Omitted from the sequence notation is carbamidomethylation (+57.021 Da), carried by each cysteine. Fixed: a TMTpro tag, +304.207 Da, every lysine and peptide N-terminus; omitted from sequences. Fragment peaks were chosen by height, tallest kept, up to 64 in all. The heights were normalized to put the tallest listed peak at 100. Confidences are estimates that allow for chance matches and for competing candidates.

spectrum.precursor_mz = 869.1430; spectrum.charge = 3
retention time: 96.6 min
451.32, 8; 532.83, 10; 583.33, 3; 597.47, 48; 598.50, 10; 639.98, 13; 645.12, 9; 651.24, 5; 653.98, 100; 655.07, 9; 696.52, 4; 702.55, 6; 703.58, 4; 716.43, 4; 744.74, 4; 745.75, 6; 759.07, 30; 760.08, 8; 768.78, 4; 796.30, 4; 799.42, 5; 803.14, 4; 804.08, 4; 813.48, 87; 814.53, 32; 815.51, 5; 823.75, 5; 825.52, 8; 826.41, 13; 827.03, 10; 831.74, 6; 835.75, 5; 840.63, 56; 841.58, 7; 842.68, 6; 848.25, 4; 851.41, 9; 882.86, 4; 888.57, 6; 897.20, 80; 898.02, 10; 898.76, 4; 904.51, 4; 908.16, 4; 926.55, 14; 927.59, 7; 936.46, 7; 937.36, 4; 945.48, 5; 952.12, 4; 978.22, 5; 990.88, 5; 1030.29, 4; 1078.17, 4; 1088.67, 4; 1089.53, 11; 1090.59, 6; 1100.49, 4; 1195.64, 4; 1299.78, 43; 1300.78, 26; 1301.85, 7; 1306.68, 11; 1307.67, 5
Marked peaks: {"y6": 716.43, "y7 +P": 813.48, "y8 +I": 926.55, "y9 +Y": 1089.53, "y11 +PL": 1299.78, "b4": 799.42, "b5 +H": 936.46, "b6²⁺ +Q": 532.83, "b7²⁺ +E": 597.47, "b8 +L": 1306.68, "b8²⁺": 653.98, "b9²⁺ +P": 702.55, "b10²⁺ +L": 759.07, "b11²⁺ +Y": 840.63, "b12²⁺ +I": 897.20, "b13²⁺ +P": 945.48, "y14-H2O²⁺": 826.41, "y7+i": 814.53, "y8+i": 927.59, "b5+i": 937.36, "y9+i": 1090.59, "y11+i": 1300.78, "b8+i": 1307.67}
Match: EAFFHQELPLYIPPPIFSR, 99%
Precursor error: +0.2 ppm
Share of listed intensity explained: 72%
Cleavages seen: 10 of 18
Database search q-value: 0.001
Protein: General transcription factor 3C polypeptide 5 (GTF3C5, Q9Y5Q8)
Species: Homo sapiens
Observed mass: 2604.407 Da
Residues the ladder does not order: E1-F4, P14-R19

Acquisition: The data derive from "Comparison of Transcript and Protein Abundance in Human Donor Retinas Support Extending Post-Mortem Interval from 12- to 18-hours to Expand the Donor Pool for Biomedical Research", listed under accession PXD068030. Biological source: Homo sapiens. Experimental condition: material: retina (macular punch inferior to fovea); mixed in multiplex: post-mortem interval 12 h and 18 h, 7 donors; fraction: high pH fraction 32% acetonitrile. The proteins were cleaved with trypsin. Acquired on Orbitrap Eclipse with CID. Fragments were measured at unit resolution, so match them within 0.5 m/z.